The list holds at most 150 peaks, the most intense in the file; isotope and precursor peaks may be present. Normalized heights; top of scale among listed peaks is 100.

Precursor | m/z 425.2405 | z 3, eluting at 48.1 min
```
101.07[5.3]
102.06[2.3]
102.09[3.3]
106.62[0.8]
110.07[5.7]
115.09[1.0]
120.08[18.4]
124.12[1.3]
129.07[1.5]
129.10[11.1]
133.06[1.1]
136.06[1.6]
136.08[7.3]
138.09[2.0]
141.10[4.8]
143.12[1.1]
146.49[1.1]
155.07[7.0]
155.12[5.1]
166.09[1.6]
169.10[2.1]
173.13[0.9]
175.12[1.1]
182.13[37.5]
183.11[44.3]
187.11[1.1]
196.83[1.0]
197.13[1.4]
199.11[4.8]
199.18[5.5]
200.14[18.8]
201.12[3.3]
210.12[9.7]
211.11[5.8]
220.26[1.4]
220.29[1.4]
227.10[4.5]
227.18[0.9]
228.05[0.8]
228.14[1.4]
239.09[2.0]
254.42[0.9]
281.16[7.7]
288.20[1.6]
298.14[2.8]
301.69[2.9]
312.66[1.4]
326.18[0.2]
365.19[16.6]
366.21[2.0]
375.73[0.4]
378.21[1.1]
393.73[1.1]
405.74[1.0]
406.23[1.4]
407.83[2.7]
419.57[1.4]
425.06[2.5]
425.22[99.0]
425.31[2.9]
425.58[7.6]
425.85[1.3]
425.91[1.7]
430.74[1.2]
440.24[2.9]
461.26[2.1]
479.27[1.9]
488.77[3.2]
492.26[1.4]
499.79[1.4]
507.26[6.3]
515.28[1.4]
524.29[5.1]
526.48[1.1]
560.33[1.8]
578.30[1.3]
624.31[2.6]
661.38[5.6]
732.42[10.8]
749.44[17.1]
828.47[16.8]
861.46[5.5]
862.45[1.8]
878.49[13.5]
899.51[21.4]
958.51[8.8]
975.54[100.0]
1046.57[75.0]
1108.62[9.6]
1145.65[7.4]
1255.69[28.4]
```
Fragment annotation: 166.09 (y1), 749.44 (y6), 878.49 (y7), 975.54 (y8), 1046.57 (y9), 1145.65 (y10), 228.14 (b2), 1108.62 (b10), 461.26 (y3-NH3), 560.33 (y4-NH3), 661.38 (y5-NH3), 732.42 (y6-NH3), 861.46 (y7-NH3), 430.74 (y7-H2O++), 958.51 (y8-NH3), 479.27 (y8-H2O++), 515.28 (y9-NH3++), 210.12 (b2-H2O), 211.11 (b2-NH3), 281.16 (b3-H2O), 378.21 (b4-H2O), 507.26 (b5-H2O), 578.30 (b6-H2O), 101.07 (a1), 200.14 (a2), 419.57 (precursor-NH3+++), 141.10 (internal AP-CO), 169.10 (internal AP), 173.13 (internal TV-CO), 183.11 (internal TV-H2O), 199.11 (internal PE-CO), 201.12 (internal TV), 227.10 (internal PE), 298.14 (internal APE), 102.06 (Imm-E), 120.08 (Imm-F)
Proposed peptide: QVAPEATVRRF
Chance of being right: 0.99
Modifications: none
Monoisotopic mass: 1272.6939 Da
Mass error: +4.5 ppm
Bonds covered: 6 of 10
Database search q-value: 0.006
Species: Homo sapiens
Precursor neutral mass: 1272.700 Da

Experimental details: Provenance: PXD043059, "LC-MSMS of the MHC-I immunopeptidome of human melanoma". Origin (species): Homo sapiens. Note that the peptides were measured with no protease digestion. The data come from orbitrap.